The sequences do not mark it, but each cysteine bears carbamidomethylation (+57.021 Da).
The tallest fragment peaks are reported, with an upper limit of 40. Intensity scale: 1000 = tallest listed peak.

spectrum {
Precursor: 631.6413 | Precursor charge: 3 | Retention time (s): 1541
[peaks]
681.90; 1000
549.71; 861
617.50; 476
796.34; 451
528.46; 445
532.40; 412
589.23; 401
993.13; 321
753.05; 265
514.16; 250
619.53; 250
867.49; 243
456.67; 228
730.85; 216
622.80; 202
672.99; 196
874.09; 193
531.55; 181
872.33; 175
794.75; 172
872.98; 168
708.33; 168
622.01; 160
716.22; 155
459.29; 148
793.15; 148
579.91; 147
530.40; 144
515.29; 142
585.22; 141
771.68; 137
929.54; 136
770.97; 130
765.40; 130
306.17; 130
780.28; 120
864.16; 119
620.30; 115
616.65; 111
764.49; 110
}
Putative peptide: AFDPM(ox)TNAPSEVSAAQLK (prob. 0.90)
Modified residues: oxidation on M5 | Theoretical neutral mass: 1891.8986 Da | Error: +1.8 ppm | Bonds covered: 8 of 17 | Taxon: Trichococcus patagoniensis | Neutral mass: 1891.902 Da | Order taken from the database: A1-D3, P4-N7, P9-E11, A15-L17
Annotation: 617.50: y6; 589.23: b11(2+); 874.09: b17(2+); 716.22: y7; 459.29: y4; 793.15: b7; 530.40: y5; 306.17: a3; 780.28: y15(2+); 864.16: b8

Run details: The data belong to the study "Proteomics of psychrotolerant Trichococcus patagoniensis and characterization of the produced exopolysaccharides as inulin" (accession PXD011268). The specimen is from Trichococcus patagoniensis. Sample conditions: strain: DSM 18806T; material: cells; treatment: growth at 0 °C; extract: French press lysate, in-gel tryptic digest; fraction: gel slice b. The digest was prepared with trypsin. Mass spectrometer: LTQ Orbitrap. Fragmentation method: CID. Fragment tolerance: 0.5 m/z.